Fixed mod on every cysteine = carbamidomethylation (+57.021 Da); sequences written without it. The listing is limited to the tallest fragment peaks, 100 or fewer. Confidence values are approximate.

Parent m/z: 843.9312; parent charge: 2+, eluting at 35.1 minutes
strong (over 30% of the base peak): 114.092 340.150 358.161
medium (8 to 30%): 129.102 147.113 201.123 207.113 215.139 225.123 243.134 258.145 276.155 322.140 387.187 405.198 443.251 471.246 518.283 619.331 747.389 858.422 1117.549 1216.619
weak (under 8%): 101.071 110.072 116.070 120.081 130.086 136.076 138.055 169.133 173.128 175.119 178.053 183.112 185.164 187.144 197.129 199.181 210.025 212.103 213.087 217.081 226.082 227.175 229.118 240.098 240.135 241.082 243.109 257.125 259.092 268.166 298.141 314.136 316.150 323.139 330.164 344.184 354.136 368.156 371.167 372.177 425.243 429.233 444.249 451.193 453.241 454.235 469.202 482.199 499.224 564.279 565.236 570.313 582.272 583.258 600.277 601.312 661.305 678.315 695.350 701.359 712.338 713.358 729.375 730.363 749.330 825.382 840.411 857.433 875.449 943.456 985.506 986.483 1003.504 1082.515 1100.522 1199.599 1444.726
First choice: (+42.01)-VTDLVNQQQTLEEK
Chance of being right: 0.99
Modified residues: acetylation on the N-terminus; Molecular formula: C71H119N19O28; Calculated monoisotopic mass: 1685.8472 Da; Error: +0.4 ppm; Taxon: Homo sapiens; Precursor neutral mass: 1685.848 Da
Assignments: 358.161 b3 | 340.150 b3-18 | 114.092 a1 | 1117.549 y9 | 471.246 b4 | 225.123 b2-18 | 215.139 a2 | 387.187 y3-18 | 619.331 y5 | 243.134 b2 | 443.251 a4 | 276.155 y2 | 258.145 y2-18 | 129.102 y1-18 | 518.283 y4 | 147.113 y1 | 858.422 y7-17 | 1216.619 y10 | 747.389 y6 | 201.123 int. DL-28 | 405.198 y3 | 1100.522 y9-17 | 243.109 int. NQ | 986.483 y8-17 | 875.449 y7 | 130.086 y1-17 | 730.363 y6-17 | 257.125 int. QQ | 229.118 int. DL | 371.167 int. NQQ | 729.375 y6-18 | 570.313 b5 | 101.071 Q immonium | 499.224 int. NQQQ | 1003.504 y8 | 857.433 y7-18 | 259.092 int. EE | 330.164 a3 | 1199.599 y10-17 | 372.177 int. LEE | 344.184 int. TLE | 1444.726 y12 | 217.081 int. TD | 429.233 int. TDLV | 241.082 int. EE-18

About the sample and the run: Sample species: Homo sapiens. The sample: material: ejaculated spermatozoa. Proteins were subjected to digestion with trypsin. The fragmentation method was HCD.